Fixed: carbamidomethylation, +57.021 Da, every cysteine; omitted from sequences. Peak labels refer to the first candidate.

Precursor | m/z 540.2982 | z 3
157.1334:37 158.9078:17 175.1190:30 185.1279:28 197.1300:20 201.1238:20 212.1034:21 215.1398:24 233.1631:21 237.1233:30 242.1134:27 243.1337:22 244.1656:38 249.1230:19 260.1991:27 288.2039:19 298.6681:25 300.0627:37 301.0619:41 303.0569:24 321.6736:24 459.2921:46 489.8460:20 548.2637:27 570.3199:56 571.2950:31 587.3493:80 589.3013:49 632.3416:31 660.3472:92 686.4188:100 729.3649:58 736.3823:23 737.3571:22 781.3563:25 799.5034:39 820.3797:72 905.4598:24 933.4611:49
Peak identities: y(2)+ +LK at 260.1991, y(4)+ +AQ at 459.2921, y(5)+ +Q at 587.3493, y(6)+ +V at 686.4188, y(7)+ +L at 799.5034, b(6)+ at 660.3472, b(7)+ +C at 820.3797, b(8)+ +L at 933.4611, y(5)-NH3+ at 570.3199, b(5)-H2O+ at 571.2950, b(6)-H2O++ at 321.6736, a(8)+ at 905.4598
Best hit: RFPSTACLVQAQLK
Confidence: secure
Mass error: +4.1 ppm; Matched intensity: 46%; Cleavages seen: 6 of 13; Protein match: Beta-ketoacyl-[acyl-carrier-protein] synthase III (fabH, O67185); Residues whose order the peaks leave open: R1-A6, A11-Q12, L13-K14

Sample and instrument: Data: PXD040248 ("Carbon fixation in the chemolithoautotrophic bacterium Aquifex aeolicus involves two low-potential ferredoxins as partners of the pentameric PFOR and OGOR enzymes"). The specimen is from Aquifex aeolicus. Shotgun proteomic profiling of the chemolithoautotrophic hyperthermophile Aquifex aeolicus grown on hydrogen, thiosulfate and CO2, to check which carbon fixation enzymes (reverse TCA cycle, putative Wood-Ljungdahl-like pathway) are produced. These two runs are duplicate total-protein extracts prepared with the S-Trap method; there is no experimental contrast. Conditions of this sample: strain: VF5; material: cells; medium: SME mineral medium with H2/CO2 and thiosulfate; time: late exponential phase; extract: soluble fraction. Protein digestion was performed with trypsin. Mass spectrometer: Q Exactive. Fragmentation method: HCD.